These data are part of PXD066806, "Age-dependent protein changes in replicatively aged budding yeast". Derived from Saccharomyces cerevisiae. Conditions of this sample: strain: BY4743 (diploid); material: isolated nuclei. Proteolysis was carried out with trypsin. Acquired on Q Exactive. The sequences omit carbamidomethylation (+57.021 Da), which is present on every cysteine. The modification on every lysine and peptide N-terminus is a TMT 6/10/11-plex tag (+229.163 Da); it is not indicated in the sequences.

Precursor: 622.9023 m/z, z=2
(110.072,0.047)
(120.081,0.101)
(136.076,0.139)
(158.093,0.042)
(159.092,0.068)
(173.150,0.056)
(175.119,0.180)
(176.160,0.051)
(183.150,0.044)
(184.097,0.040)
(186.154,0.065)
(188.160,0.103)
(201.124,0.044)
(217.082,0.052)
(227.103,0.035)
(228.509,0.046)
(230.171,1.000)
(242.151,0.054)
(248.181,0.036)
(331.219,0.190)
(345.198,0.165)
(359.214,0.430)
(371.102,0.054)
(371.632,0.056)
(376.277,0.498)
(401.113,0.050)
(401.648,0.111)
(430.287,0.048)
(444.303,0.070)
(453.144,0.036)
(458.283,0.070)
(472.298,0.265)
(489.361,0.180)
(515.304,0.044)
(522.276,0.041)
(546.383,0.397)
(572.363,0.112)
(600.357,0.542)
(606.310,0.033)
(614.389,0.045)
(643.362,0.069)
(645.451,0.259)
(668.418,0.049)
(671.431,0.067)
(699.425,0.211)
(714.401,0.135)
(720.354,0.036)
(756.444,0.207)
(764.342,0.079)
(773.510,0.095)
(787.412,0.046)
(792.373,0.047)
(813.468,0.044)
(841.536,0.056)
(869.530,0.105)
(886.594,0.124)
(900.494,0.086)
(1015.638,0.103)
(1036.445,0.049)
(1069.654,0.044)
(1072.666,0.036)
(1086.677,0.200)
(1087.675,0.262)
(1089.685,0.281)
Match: ELQVGLK [near certain]
Mods: only the fixed ones
Backbone bonds with an ion: 6 of 6
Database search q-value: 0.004
Source protein: Large ribosomal subunit protein uL1A (RPL1A, P0CX43)
Position in protein: 33-39
Organism: Saccharomyces cerevisiae
Neutral mass: 1243.790 Da
Peptide ends: one end was not made by the enzyme
Residues the ladder does not order: none
Ion assignments: whole tag at 230.171, LQ internal at 242.151, a(1) at 331.219, b(1) at 359.214, y(1) at 376.277, a(2) at 444.303, b(2) at 472.298, y(2) at 489.361, y(3) at 546.383, a(3) at 572.363, b(3) at 600.357, precursor-NH3(2+) at 614.389, y(4) at 645.451, a(4) at 671.431, b(4) at 699.425, b(5) at 756.444, y(5) at 773.510, a(6) at 841.536, b(6) at 869.530, y(6) at 886.594